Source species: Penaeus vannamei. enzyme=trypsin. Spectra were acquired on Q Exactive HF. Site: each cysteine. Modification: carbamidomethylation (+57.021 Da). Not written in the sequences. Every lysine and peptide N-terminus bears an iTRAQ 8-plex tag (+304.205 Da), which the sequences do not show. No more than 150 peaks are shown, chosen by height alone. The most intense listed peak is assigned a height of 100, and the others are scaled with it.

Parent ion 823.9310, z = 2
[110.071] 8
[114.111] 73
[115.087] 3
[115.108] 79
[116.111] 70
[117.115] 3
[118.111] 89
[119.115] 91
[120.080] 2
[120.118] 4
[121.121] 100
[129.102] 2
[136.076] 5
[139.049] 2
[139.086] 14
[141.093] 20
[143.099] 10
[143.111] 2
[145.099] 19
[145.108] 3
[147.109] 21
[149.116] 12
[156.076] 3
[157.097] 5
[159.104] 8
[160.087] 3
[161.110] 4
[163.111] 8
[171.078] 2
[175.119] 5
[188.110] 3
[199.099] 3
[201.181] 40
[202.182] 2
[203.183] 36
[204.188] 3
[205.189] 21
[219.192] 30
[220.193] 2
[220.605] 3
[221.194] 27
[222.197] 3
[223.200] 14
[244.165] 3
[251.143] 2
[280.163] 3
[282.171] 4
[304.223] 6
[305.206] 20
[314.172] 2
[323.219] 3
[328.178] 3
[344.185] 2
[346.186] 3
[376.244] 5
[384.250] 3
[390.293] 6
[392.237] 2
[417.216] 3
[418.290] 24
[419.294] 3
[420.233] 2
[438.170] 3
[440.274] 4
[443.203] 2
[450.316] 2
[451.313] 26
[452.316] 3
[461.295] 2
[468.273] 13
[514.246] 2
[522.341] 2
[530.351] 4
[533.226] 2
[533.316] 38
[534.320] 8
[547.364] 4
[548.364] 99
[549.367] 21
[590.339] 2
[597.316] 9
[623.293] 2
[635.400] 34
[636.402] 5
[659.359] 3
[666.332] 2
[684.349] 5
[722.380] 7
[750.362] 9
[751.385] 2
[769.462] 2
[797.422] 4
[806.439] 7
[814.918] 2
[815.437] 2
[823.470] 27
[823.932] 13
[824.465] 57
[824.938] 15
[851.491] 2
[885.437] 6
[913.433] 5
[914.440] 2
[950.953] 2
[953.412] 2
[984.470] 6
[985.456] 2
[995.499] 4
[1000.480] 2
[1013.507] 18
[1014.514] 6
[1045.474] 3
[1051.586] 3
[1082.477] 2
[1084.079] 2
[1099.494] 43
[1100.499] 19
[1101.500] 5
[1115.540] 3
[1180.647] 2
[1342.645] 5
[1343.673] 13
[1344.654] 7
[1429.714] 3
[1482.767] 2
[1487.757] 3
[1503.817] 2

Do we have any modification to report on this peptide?
No reportable modification.

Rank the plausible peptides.
LDGCYADPK
How sure: secure

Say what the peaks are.
ion	m/z
reporter ion	121.12
y2	548.36
reporter ion	119.12
reporter ion	118.11
reporter ion	115.11
reporter ion	114.11
reporter ion	116.11
b7	1099.49
b2	533.32
y1	451.31
b1	418.29
y2 isotope	549.37
b7 isotope	1100.50
p++	823.93
b4	750.36
b2 isotope	534.32
a5	885.44
a1	390.29
b6	984.47
b5	913.43
imm(Y)	136.08
b7 2nd isotope	1101.50
y2-H2O	530.35
reporter ion	120.12
y1 isotope	452.32
reporter ion	117.12
b1 isotope	419.29
b3	590.34
b5 isotope	914.44
p-H2O++	814.92

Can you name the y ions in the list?
y1 and y2.

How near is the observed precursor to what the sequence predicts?
Computed m/z 823.9370, giving -7.3 ppm error.

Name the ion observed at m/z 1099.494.
That's b7 at m/z 1099.494, in other words the first 7 residues (LDGCYAD), charge 1+.

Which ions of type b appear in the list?
b1, b2, b3, b4, b5, b6 and b7.